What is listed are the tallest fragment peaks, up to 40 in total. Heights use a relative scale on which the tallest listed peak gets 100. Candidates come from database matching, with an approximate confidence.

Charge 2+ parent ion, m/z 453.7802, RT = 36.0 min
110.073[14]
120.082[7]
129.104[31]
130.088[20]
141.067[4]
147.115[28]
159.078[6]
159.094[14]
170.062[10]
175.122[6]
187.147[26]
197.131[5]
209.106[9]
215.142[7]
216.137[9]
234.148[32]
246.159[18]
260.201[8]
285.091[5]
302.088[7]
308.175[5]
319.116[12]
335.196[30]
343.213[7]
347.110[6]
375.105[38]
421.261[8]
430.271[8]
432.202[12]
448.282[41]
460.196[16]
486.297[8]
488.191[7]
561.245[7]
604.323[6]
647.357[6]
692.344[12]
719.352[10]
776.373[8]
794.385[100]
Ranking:
#1 HAVIPEIK - 99%
Error: +13.7 ppm | Explained intensity: 22% | Cleavages seen: 5 of 7 | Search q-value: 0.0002 | Observed mass: 905.546 Da | Residues whose order the peaks leave open: H1-A2, P5-E6
Annotated peaks: 110.073: imm. H, 129.104: y1-H2O, 130.088: y1-NH3, 147.115: y1, 209.106: b2, 260.201: y2, 308.175: b3, 421.261: b4, 486.297: y4, 647.357: b6

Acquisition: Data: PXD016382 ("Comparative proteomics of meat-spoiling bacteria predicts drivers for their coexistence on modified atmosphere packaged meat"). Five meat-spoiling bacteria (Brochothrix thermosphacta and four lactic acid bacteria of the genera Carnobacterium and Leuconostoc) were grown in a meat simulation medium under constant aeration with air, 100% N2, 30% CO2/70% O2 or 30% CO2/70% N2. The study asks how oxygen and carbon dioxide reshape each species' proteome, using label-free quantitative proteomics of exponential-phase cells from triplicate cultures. Experimental condition: material: bacterial cells; medium: meat simulation medium; time: exponential growth phase. Enzymatic digestion was performed using trypsin. Spectra from Q Exactive HF-X, fragmentation method HCD.